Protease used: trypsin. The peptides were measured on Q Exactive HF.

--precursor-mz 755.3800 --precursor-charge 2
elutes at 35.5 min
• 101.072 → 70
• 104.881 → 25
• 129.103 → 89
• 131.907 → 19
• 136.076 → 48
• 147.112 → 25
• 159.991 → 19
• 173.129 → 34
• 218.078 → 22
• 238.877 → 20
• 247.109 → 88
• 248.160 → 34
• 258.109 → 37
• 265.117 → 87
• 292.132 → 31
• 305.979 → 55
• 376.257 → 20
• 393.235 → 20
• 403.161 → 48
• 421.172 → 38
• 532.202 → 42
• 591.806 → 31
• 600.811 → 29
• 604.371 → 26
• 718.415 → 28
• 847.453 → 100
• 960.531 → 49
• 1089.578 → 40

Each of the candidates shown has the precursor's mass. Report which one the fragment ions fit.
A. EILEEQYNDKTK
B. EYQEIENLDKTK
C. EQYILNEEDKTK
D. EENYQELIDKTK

Choice B, EYQEIENLDKTK. Matched fragment ions of the b and y series: 3 for A, 9 for B, 6 for C and 4 for D.

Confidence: 90%
Fragment ions: y7+ 847.45, y1-H2O+ 129.10, a2+ 265.12, Q immonium 101.07, y8+ 960.53, b3-H2O+ 403.16, Y immonium 136.08, b4-H2O+ 532.20, y9+ 1089.58, b3+ 421.17, internal QE 258.11, y2+ 248.16, internal YQ 292.13, y10-NH3++ 600.81, y6+ 718.42, y5+ 604.37, y1+ 147.11, y3+ 376.26